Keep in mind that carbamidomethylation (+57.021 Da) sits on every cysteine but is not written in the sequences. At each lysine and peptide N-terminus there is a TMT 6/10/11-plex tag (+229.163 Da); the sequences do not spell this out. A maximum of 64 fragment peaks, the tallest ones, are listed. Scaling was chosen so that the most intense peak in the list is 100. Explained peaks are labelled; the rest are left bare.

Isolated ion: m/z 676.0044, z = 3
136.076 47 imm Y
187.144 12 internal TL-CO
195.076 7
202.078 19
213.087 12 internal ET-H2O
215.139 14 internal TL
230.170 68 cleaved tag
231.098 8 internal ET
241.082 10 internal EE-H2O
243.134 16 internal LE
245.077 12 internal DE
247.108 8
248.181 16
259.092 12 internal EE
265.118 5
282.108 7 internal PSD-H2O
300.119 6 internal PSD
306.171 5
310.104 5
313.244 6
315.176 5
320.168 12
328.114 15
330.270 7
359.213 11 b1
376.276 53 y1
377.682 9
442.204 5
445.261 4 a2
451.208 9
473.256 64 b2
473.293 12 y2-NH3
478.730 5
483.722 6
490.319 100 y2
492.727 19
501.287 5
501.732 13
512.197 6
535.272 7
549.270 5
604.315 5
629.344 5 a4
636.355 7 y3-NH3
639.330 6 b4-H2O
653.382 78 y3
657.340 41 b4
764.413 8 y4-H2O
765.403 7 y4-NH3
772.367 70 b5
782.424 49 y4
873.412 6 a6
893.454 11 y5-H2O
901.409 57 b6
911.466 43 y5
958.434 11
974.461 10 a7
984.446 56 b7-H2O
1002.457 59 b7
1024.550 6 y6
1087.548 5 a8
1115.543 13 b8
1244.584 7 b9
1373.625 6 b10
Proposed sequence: ENPSDETLEEYNK
Match confidence: very high
Modified residues: only the fixed ones
Chemical formula: C81[13C]8H138N18[15N]2O33
Error: -1.5 ppm
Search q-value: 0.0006
Protein: Probable ATP-binding protein YbiT (EU348_05600, A0A411DJZ8)
Location: 610-622
Neutral mass: 2024.991 Da
Order taken from the database: P3-S4

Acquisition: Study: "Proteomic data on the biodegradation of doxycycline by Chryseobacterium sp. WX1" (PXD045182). The sample derives from Chryseobacterium sp. P567. Sample details: strain: WX1; material: cells; time: 24 h; medium: doxycycline degradation medium. The proteins were cleaved with trypsin. Which instrument and fragmentation? Orbitrap Exploris 480 and HCD.